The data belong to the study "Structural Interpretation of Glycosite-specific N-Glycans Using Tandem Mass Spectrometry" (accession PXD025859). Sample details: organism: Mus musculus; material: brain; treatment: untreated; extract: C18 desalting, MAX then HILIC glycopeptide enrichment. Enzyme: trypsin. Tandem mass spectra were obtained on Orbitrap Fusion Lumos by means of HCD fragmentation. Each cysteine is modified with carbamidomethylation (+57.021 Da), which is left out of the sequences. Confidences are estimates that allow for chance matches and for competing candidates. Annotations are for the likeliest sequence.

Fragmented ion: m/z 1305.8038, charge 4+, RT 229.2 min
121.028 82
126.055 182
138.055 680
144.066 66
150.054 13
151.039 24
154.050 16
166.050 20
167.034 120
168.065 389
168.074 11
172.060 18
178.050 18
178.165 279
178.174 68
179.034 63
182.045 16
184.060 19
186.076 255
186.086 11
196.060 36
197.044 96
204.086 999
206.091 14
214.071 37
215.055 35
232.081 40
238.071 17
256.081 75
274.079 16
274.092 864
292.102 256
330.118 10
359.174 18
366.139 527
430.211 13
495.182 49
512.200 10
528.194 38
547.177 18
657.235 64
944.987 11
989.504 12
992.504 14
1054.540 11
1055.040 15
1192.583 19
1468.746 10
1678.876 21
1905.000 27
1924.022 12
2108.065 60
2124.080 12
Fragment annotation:
989.504  y8
359.174  b3
430.211  b4
138.055  ox HexNAc fragment
144.066  ox HexNAc fragment
168.065  ox HexNAc-2H2O
186.076  ox HexNAc-H2O
204.086  ox HexNAc
274.092  ox NeuAc-H2O
292.102  ox NeuAc
366.139  ox HexHexNAc
512.200  ox HexHexNAcFuc
528.194  ox Hex2HexNAc
657.235  ox HexHexNAcNeuAc
1054.540  Y1²⁺
1905.000  Y0
2108.065  Y1
186.086  int. NA
1055.040  Y1²⁺+i
Peptide call: LMNAPLYLAEWQNITK carrying about 3315 Da of N-glycan of unsettled composition
Certainty: fairly high
Measured neutral mass: 5219.186 Da